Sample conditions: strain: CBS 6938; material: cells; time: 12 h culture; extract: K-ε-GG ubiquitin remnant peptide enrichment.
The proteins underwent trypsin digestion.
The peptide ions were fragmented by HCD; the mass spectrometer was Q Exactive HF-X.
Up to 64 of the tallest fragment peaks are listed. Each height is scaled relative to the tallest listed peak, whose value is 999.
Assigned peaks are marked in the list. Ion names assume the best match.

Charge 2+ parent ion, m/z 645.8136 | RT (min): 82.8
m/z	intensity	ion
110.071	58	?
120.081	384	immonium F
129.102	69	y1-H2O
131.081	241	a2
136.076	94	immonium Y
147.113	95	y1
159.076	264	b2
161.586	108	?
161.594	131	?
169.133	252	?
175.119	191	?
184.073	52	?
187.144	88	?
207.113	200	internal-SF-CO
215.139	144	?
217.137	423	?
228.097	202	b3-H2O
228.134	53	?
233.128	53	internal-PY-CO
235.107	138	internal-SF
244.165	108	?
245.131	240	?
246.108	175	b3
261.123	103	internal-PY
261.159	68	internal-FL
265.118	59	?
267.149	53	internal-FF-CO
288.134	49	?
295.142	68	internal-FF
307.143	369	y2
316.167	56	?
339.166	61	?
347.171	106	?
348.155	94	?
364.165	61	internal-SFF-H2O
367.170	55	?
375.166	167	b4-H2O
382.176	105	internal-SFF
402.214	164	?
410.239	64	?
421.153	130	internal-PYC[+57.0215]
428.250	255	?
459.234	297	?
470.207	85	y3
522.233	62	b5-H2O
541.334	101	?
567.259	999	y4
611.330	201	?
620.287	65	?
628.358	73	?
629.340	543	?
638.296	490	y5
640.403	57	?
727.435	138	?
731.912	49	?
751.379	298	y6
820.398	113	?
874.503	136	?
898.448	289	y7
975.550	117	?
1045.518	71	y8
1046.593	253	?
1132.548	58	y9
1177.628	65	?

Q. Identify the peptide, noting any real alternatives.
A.
  SASFFLAPYC[+57.0215]K, probability 0.99
Likely also present: IMATFSVLPSPK (2+, m/z 645.86): 244.17 y2, 245.13 b2, 316.17 b3, 428.25 y4, 541.33 y5, 640.40 y6, 727.44 y7, 874.50 y8, 975.55 y9, 1046.59 y10, 1177.63 y11